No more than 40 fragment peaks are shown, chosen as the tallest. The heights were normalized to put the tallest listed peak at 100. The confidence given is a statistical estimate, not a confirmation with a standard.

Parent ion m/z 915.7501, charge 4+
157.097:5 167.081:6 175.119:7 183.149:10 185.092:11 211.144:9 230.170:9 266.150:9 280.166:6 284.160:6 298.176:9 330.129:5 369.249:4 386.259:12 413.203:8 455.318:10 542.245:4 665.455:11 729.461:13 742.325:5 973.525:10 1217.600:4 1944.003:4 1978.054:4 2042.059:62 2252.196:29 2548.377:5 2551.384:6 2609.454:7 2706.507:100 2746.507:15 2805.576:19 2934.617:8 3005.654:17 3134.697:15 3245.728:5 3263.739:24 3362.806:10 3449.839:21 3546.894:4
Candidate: LPSVEEAEVPK[TMT6plex]PLPPASK[TMT6plex]DEDEDIQSILR (firm, 99%)
Modifications: a TMT 6/10/11-plex tag on K11 and a TMT 6/10/11-plex tag on K18; Monoisotopic mass: 3658.9711 Da; Mass error: +0.0 ppm; Share of listed intensity explained: 90%; Bond coverage: 16 of 28; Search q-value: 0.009; Species: Homo sapiens
Fragment ions: int(PS-CO) (157.097) | int(PS-H2O) (167.081) | y1 (175.119) | a2 (183.149) | int(PS) (185.092) | b2 (211.144) | tag ion (230.170) | int(PPA) (266.150) | b3-H2O (280.166) | int(PSV) (284.160) | b3 (298.176) | int(EEA) (330.129) | int(PSVE) (413.203) | int(PK[TMT6plex]) (455.318) | int(PSVEE) (542.245) | int(PK[TMT6plex]PL) (665.455) | y6 (729.461) | y8 (973.525) | y10 (1217.600) | y16 (2042.059) | y18 (2252.196) | y19 (2609.454) | y20 (2706.507) | y21 (2805.576) | y22 (2934.617) | y23 (3005.654) | y24 (3134.697) | y25-H2O (3245.728) | y25 (3263.739) | y26 (3362.806) | y27 (3449.839) | y28 (3546.894)

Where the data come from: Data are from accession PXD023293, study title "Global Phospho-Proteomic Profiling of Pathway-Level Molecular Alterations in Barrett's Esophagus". Sample organism: Homo sapiens. The sample: material: esophageal biopsy; multiplexed: Barrett's esophagus, paired adjacent normal and non-Barrett's control biopsies. The proteins underwent trypsin digestion. Measured on Q Exactive HF-X. These are deconvoluted peaks, so an ion of higher charge, the precursor included, can appear at its 1+ m/z.